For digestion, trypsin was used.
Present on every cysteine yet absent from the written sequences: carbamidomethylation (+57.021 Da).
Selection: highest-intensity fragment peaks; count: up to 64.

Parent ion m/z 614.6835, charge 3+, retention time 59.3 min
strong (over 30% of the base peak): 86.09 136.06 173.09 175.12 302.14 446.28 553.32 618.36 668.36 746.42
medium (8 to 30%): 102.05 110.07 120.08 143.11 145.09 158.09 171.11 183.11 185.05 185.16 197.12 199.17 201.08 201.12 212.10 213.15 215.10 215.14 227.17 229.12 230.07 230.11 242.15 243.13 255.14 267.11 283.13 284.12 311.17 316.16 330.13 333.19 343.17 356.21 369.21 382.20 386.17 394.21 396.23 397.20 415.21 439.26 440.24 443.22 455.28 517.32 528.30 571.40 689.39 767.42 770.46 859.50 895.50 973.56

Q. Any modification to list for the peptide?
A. No reportable modification.

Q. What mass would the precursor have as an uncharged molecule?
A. First m/z − 1.00728, then × 3: 1841.029 Da.

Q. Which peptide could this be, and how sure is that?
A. TAELLLEVNLGATAIGTR (99%)

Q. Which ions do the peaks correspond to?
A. 86.09 = Imm-L/I; 145.09 = a2; 158.09 = y1-NH3; 173.09 = b2; 175.12 = y1; 201.12 = EV-CO internal; 229.12 = EV internal; 242.15 = LGA internal; 284.12 = b3-H2O; 302.14 = b3; 316.16 = y3-NH3; 333.19 = y3; 343.17 = EVN internal; 397.20 = b4-H2O; 415.21 = b4; 446.28 = y4; 517.32 = y5; 528.30 = b5; 618.36 = y6; 689.39 = y7; 746.42 = y8; 770.46 = b7; 859.50 = y9; 973.56 = y10

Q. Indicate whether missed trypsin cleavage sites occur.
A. Zero.

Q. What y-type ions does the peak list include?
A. y1, y3, y4, y5, y6, y7, y8, y9 and y10.

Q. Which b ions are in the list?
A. b2, b3, b4, b5 and b7.

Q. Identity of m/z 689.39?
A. m/z 689.39 is assigned as y7, that is, the last 7 residues (ATAIGTR), charge 1+.